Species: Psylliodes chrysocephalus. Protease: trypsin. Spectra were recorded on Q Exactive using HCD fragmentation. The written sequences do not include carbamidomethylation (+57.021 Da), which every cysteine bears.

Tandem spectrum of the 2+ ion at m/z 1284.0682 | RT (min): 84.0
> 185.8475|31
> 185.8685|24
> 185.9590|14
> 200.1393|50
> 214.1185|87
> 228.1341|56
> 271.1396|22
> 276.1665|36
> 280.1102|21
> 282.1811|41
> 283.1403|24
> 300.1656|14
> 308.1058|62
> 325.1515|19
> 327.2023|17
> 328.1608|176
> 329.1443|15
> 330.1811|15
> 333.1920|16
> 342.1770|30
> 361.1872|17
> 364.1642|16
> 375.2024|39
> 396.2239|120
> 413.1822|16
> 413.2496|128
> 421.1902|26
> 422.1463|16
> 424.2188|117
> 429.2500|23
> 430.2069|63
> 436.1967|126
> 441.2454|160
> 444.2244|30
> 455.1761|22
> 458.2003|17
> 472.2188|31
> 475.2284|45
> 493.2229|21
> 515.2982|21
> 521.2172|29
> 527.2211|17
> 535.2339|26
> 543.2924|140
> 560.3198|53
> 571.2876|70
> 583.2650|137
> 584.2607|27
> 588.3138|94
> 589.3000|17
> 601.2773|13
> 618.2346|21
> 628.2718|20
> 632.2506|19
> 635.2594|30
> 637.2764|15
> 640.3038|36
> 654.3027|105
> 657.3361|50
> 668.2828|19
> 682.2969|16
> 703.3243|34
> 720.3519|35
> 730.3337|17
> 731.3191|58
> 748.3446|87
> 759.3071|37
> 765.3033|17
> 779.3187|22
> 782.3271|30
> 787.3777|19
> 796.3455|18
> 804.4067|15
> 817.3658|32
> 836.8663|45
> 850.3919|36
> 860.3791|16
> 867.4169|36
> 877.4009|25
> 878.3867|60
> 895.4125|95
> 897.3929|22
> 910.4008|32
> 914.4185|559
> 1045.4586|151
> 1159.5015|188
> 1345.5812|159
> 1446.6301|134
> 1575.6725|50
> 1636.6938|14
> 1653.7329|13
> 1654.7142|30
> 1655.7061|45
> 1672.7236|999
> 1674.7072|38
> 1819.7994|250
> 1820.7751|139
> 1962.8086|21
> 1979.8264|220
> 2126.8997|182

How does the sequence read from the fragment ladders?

The precursor at m/z 1284.0682 with charge 2+ has a neutral mass of 2566.122 Da.

y ladder, read from the C-terminal end, beginning with water plus a proton (19.018):
y2 276.1665: +257.1487 = possibly E + K, or R + T (order not shown)
y3 436.1967: +160.0302 = C(+57.02)
y4 583.2650: +147.0683 = F
y5 654.3027: +71.0377 = A
y6 817.3658: +163.0631 = Y
y7 914.4185: +97.0527 = P
y8 1045.4586: +131.0401 = M
y9 1159.5015: +114.0429 = N
y10 1345.5812: +186.0797 = W
y11 1446.6301: +101.0489 = T
y12 1575.6725: +129.0424 = E
y13 1672.7236: +97.0511 = P
y14 1819.7994: +147.0758 = F
y15 1979.8264: +160.0270 = C(+57.02)
y16 2126.8997: +147.0733 = F
Intact peptide (MH+) less the final y ion: 440.23 = residues left unassigned

b series, N-terminal end first, starting from the mass of a proton (1.007):
b 214.1185: +213.1112 = possibly G + R, or N + V (order not shown)
b 328.1608: +114.0423 = N
b 441.2454: +113.0846 = L/I
b 588.3138: +147.0684 = F
b 748.3446: +160.0308 = C(+57.02)
b 895.4125: +147.0679 = F
b 1653.7329: +758.3204 = residues left unassigned

Together the steps give (213.1112 Da)NLFCFPETWNMPYAFC(257.1487 Da), with each open stretch written as its mass. Mass does not tell L from I, so L stands for either.

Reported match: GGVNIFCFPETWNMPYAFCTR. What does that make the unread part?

213.1112 Da is GGV, whose residues add up to 213.111.
257.1487 Da is TR, whose residues add up to 257.149.
Its calculated mass is 2566.123 Da, and the precursor gives 2566.122.

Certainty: 0.99
Peak annotations: internal-NI-28 = 200.1393 | b3 = 214.1185 | internal-NI = 228.1341 | internal-GVN = 271.1396 | y2 = 276.1665 | internal-FC-28 = 280.1102 | a4 = 300.1656 | internal-FC = 308.1058 | internal-VNI = 327.2023 | b4 = 328.1608 | internal-NIF = 375.2024 | a5 = 413.2496 | internal-IFC = 421.1902 | b5-17 = 424.2188 | y3 = 436.1967 | b5 = 441.2454 | internal-FCF = 455.1761 | internal-NIFC = 535.2339 | a6 = 560.3198 | b6-17 = 571.2876 | y4 = 583.2650 | b6 = 588.3138 | internal-PETWN = 628.2718 | y5-17 = 637.2764 | y5 = 654.3027 | a7 = 720.3519 | b7-18 = 730.3337 | b7-17 = 731.3191 | b7 = 748.3446 | y6 = 817.3658 | y13(2+) = 836.8663 | a8 = 867.4169 | b8-18 = 877.4009 | b8-17 = 878.3867 | b8 = 895.4125 | y7-17 = 897.3929 | y14(2+) = 910.4008 | y7 = 914.4185 | y8 = 1045.4586 | y9 = 1159.5015 | y10 = 1345.5812 | y11 = 1446.6301 | y12 = 1575.6725 | b14-17 = 1636.6938 | b14 = 1653.7329 | y13-18 = 1654.7142 | y13-17 = 1655.7061 | y13 = 1672.7236 | y14 = 1819.7994 | y15-17 = 1962.8086 | y15 = 1979.8264 | y16 = 2126.8997